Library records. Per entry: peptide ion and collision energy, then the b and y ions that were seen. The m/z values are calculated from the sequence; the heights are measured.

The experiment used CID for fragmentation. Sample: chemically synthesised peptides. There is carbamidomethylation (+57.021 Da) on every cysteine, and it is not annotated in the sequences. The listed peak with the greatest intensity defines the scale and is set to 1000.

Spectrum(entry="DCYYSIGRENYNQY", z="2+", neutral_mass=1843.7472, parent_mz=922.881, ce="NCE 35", mzs=[276.06, 310.14, 424.18, 439.13, 508.22, 522.23, 587.25, 602.19, 622.29, 629.76, 689.22, 701.29, 703.82, 711.29, 768.31, 785.35, 802.31, 830.33, 832.34, 859.33, 865.37, 986.43, 1015.43, 1043.45, 1144.47, 1156.54, 1243.57, 1258.52, 1406.63, 1421.58, 1535.62, 1569.70], intensities=[10, 89, 56, 76, 4, 3, 53, 62, 13, 36, 51, 66, 12, 21, 61, 133, 56, 41, 1000, 61, 35, 304, 116, 354, 165, 97, 190, 138, 55, 296, 110, 14], label=["b2", "y2", "y3", "b3", "b8^2", "y8^2", "y4", "b4", "y10^2", "b10^2", "b5", "y5", "y11^2", "b11^2", "b12^2", "y12^2", "b6", "y6", "b13^2", "b7", "y13^2", "y7", "b8", "y8", "b9", "y9", "y10", "b10", "y11", "b11", "b12", "y12"])

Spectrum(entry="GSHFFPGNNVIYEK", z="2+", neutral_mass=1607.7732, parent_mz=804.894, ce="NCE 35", mzs=[276.16, 282.12, 365.67, 429.19, 439.22, 440.23, 517.27, 529.25, 552.30, 576.26, 585.79, 590.80, 651.37, 664.34, 667.32, 673.31, 730.33, 731.84, 732.87, 765.41, 776.38, 844.37, 879.46, 936.48, 958.42, 1033.53, 1057.48, 1170.57, 1180.60, 1327.67, 1333.63, 1462.68, 1464.73], intensities=[10, 56, 1, 149, 62, 12, 11, 16, 40, 482, 8, 1, 10, 3, 6, 24, 15, 13, 308, 17, 15, 9, 14, 36, 8, 1000, 37, 78, 393, 141, 34, 22, 2], label=["y2", "b3", "b7^2", "b4", "y3", "y7^2", "y9^2", "b10^2", "y4", "b5", "b11^2", "y10^2", "y5", "y11^2", "b12^2", "b6", "b7", "b13^2", "y12^2", "y6", "y13^2", "b8", "y7", "y8", "b9", "y9", "b10", "b11", "y10", "y11", "b12", "b13", "y12"])

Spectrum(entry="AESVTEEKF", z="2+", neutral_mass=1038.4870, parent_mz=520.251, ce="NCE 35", mzs=[166.09, 201.09, 276.64, 288.12, 294.18, 327.16, 376.69, 387.19, 420.21, 423.22, 437.71, 484.73, 488.24, 552.27, 617.28, 653.31, 746.32, 752.38, 839.41, 874.42, 968.46], intensities=[165, 330, 1, 82, 108, 1, 4, 119, 43, 133, 113, 37, 141, 150, 61, 581, 165, 148, 1000, 460, 5], label=["y1", "b2", "y4^2", "b3", "y2", "y5^2", "y6^2", "b4", "y7^2", "y3", "b8^2", "y8^2", "b5", "y4", "b6", "y5", "b7", "y6", "y7", "b8", "y8"])

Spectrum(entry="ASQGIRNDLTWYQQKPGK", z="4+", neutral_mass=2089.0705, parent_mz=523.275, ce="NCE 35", mzs=[159.08, 204.13, 215.14, 229.14, 279.17, 283.49, 287.14, 301.19, 307.17, 343.20, 344.16, 345.52, 364.20, 379.20, 416.90, 421.71, 424.73, 429.28, 455.24, 457.24, 478.25, 493.25, 517.77, 545.29, 557.34, 568.30, 582.98, 597.30, 601.99, 613.34, 621.81, 624.84, 629.66, 644.67, 648.66, 673.69, 682.35, 685.40, 703.35, 727.38, 739.38, 767.38, 817.43, 831.41, 842.41, 848.46, 873.97, 895.45, 902.48, 955.50, 972.49, 1034.54, 1056.54, 1135.59, 1242.62], intensities=[17, 1, 4, 2, 2, 2, 7, 20, 6, 9, 9, 5, 7, 13, 2, 25, 24, 13, 12, 11, 45, 15, 15, 86, 23, 213, 77, 1, 842, 18, 8, 54, 11, 1000, 17, 277, 19, 27, 5, 12, 20, 1, 3, 3, 8, 10, 2, 2, 2, 3, 1, 1, 1, 1, 1], label=["b2", "y2", "y4^2", "y6^3", "y5^2", "y7^3", "b3", "y3", "b6^2", "y6^2", "b4", "y8^3", "b7^2", "y9^3", "y10^3", "b8^2", "y7^2", "y4", "y11^3", "b5", "b9^2", "y12^3", "y8^2", "y13^3", "y5", "y9^2", "y14^3", "b15^3", "y15^3", "b6", "b11^2", "y10^2", "b16^3", "y16^3", "b17^3", "y17^3", "y11^2", "y6", "b12^2", "b7", "y12^2", "b13^2", "y13^2", "b14^2", "b8", "y7", "y14^2", "b15^2", "y15^2", "b9", "b17^2", "y8", "b10", "y9", "b11"])

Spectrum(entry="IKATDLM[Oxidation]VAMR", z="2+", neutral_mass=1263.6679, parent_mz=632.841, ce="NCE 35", mzs=[242.19, 265.15, 306.16, 312.15, 313.22, 368.70, 377.20, 395.21, 414.27, 426.21, 476.26, 480.27, 512.25, 529.30, 545.79, 576.30, 623.30, 642.38, 736.38, 789.42, 851.41, 888.49, 952.46, 959.52, 1023.50, 1090.56, 1151.59], intensities=[125, 2, 29, 10, 52, 4, 40, 7, 21, 17, 52, 7, 28, 146, 30, 409, 1000, 21, 204, 37, 107, 71, 235, 136, 879, 34, 7], label=["b2", "b5^2", "y2", "y5^2", "b3", "y6^2", "y3", "b7^2", "b4", "y7^2", "y4", "b9^2", "y9^2", "b5", "b10^2", "y10^2", "y5", "b6", "y6", "b7", "y7", "b8", "y8", "b9", "y9", "b10", "y10"])

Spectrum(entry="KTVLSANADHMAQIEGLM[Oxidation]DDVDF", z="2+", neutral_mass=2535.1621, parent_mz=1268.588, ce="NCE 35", mzs=[380.18, 442.30, 495.21, 529.33, 600.37, 610.24, 620.31, 684.34, 714.41, 740.88, 757.27, 785.45, 805.40, 818.85, 833.91, 870.35, 876.37, 890.46, 900.48, 911.88, 927.38, 963.97, 968.91, 1004.42, 1021.49, 1037.54, 1047.94, 1056.42, 1079.00, 1104.48, 1128.54, 1154.02, 1168.58, 1169.50, 1186.05, 1204.54, 1239.61, 1297.56, 1367.67, 1368.60, 1480.76, 1499.64, 1609.80, 1636.70, 1666.82, 1751.73, 1779.91, 1822.76, 1926.94, 1936.81], intensities=[1, 21, 7, 14, 33, 10, 5, 17, 21, 22, 62, 43, 37, 3, 42, 22, 29, 117, 243, 13, 80, 125, 11, 58, 263, 156, 15, 145, 422, 11, 507, 259, 297, 172, 1000, 55, 300, 43, 354, 154, 556, 30, 602, 143, 74, 54, 234, 34, 12, 46], label=["y3", "b4", "y4", "b5", "b6", "y5", "b12^2", "b13^2", "b7", "b14^2", "y6", "b8", "b15^2", "y14^2", "b16^2", "y7", "y15^2", "b17^2", "b9", "y16^2", "y8", "b18^2", "y17^2", "y18^2", "b19^2", "b10", "y19^2", "y9", "b20^2", "y20^2", "b21^2", "y21^2", "b11", "y10", "b22^2", "y22^2", "b12", "y11", "b13", "y12", "b14", "y13", "b15", "y14", "b16", "y15", "b17", "y16", "b18", "y17"])

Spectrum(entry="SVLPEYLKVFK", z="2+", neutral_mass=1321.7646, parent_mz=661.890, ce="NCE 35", mzs=[187.11, 294.18, 300.19, 393.25, 397.24, 399.25, 463.77, 512.30, 515.30, 521.34, 526.29, 568.84, 588.84, 618.37, 634.43, 689.35, 797.49, 802.43, 926.53, 930.53, 1023.59, 1029.60, 1136.67, 1176.67], intensities=[12, 26, 66, 31, 3, 2, 12, 1000, 1, 30, 6, 684, 4, 9, 27, 9, 53, 14, 38, 8, 603, 27, 49, 22], label=["b2", "y2", "b3", "y3", "b4", "y6^2", "y7^2", "y8^2", "b9^2", "y4", "b5", "y9^2", "b10^2", "y10^2", "y5", "b6", "y6", "b7", "y7", "b8", "y8", "b9", "y9", "b10"])

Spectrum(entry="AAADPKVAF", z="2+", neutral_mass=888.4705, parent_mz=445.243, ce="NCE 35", mzs=[143.08, 166.09, 214.12, 237.12, 277.65, 281.17, 329.15, 336.19, 338.69, 362.70, 374.21, 409.72, 426.20, 464.29, 554.29, 561.34, 653.36, 676.37, 724.40, 747.40, 818.44], intensities=[225, 326, 131, 113, 1, 102, 505, 15, 7, 63, 167, 89, 11, 12, 32, 1000, 192, 355, 651, 882, 14], label=["b2", "y1", "b3", "y2", "b6^2", "y5^2", "b4", "y3", "y6^2", "b8^2", "y7^2", "y8^2", "b5", "y4", "b6", "y5", "b7", "y6", "b8", "y7", "y8"])

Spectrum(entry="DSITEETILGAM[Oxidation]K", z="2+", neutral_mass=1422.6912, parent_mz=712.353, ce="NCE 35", mzs=[203.07, 294.15, 316.15, 365.19, 417.20, 422.21, 504.26, 535.29, 546.24, 554.78, 611.32, 648.37, 654.84, 675.28, 749.42, 776.33, 878.47, 889.41, 1002.50, 1007.51, 1059.52, 1108.56, 1130.56, 1221.64, 1277.59], intensities=[4, 89, 31, 134, 68, 1000, 2, 569, 69, 32, 113, 229, 174, 121, 276, 69, 270, 182, 535, 187, 155, 310, 70, 12, 92], label=["b2", "y2", "b3", "y3", "b4", "y4", "y9^2", "y5", "b5", "y10^2", "y11^2", "y6", "y12^2", "b6", "y7", "b7", "y8", "b8", "b9", "y9", "b10", "y10", "b11", "y11", "b12"])

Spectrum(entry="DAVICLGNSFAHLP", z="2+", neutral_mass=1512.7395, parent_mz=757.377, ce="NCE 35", mzs=[229.15, 286.14, 366.21, 393.20, 399.22, 421.71, 437.25, 478.25, 558.27, 559.25, 584.32, 614.81, 643.30, 664.34, 671.35, 672.34, 699.85, 699.86, 729.36, 785.39, 842.42, 843.40, 930.43, 955.50, 1077.50, 1115.53, 1148.54, 1228.61, 1285.60, 1327.68, 1398.68, 1398.72], intensities=[20, 127, 61, 1, 97, 1, 62, 1, 39, 120, 123, 344, 1000, 67, 99, 251, 583, 583, 140, 95, 359, 155, 134, 177, 73, 370, 86, 128, 83, 3, 219, 219], label=["y2", "b3", "y3", "y7^2", "b4", "y8^2", "y4", "y9^2", "y10^2", "b5", "y5", "y11^2", "b12^2", "y12^2", "y6", "b6", "b13^2", "y13^2", "b7", "y7", "y8", "b8", "b9", "y9", "b10", "y10", "b11", "y11", "b12", "y12", "b13", "y13"])

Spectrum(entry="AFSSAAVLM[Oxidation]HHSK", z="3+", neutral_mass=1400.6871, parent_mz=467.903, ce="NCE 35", mzs=[147.11, 186.11, 219.11, 234.14, 254.63, 306.14, 328.15, 371.20, 384.69, 393.18, 434.23, 469.75, 505.27, 508.26, 516.25, 535.25, 548.78, 584.78, 592.30, 628.30, 655.30, 665.83, 747.40, 768.38, 867.45, 1031.50], intensities=[2, 2, 94, 3, 1, 8, 2, 2, 5, 3, 6, 3, 22, 5, 1, 3, 56, 12, 1000, 6, 2, 43, 1, 3, 1, 1], label=["y1", "y3^2", "b2", "y2", "y4^2", "b3", "y5^2", "y3", "y6^2", "b4", "y7^2", "y8^2", "y9^2", "y4", "b10^2", "b6", "y10^2", "b11^2", "y11^2", "b12^2", "y5", "y12^2", "b8", "y6", "y7", "b10"])

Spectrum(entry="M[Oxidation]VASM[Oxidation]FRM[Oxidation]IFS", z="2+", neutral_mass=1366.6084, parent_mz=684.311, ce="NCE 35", mzs=[247.11, 253.12, 318.15, 335.17, 366.20, 405.18, 428.20, 482.22, 501.71, 513.24, 552.22, 558.26, 561.26, 631.79, 669.34, 699.28, 816.41, 855.39, 963.44, 1002.42, 1050.47, 1115.50, 1121.51, 1220.58, 1262.57], intensities=[27, 60, 50, 1, 6, 8, 9, 3, 179, 11, 38, 519, 11, 1000, 38, 14, 52, 35, 22, 51, 100, 207, 107, 2, 1], label=["b2", "y2", "b3", "y5^2", "y3", "b4", "b7^2", "y7^2", "b8^2", "y4", "b5", "b9^2", "y9^2", "b10^2", "y5", "b6", "y6", "b7", "y7", "b8", "y8", "b9", "y9", "y10", "b10"])